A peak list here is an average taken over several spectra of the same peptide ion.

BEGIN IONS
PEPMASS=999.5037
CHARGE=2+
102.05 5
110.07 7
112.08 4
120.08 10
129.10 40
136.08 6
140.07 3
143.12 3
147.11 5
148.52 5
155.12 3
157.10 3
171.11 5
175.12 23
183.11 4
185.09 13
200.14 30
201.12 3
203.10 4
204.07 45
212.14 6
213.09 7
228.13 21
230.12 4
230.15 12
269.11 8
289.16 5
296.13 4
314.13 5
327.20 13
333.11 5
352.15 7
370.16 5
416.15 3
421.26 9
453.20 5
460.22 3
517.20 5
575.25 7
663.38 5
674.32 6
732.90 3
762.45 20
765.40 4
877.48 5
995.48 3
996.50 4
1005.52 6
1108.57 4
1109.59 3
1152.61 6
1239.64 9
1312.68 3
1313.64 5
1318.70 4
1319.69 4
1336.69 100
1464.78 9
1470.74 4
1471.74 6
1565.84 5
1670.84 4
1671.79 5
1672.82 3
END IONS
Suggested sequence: (+71.04)-METTKPSFQDVLEFVR (prob. 0.99)
PTMs: propionamide on the N-terminus
Theoretical neutral mass: 1996.9928 Da
Share of listed intensity explained: 42%
Cleavages seen: 10 of 15
Order taken from the database: M1-T3, F8-Q9, L12-E13, F14-V15
Explained peaks: imm(E) at 102.05, imm(F) at 120.08, y1 at 175.12, int TKP at 327.20, y3 at 421.26, int PSFQ at 460.22, int PSFQD at 575.25, y5 at 663.38, int PSFQDV at 674.32, y12^2 at 732.90, y6 at 762.45, y7 at 877.48, y9 at 1152.61, y10 at 1239.64, y11-H2O at 1318.70, y11-H2O isotope at 1319.69, y11 at 1336.69, y12 at 1464.78, y13 at 1565.84

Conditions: The specimen is from Escherichia coli. Precursors were fragmented using HCD.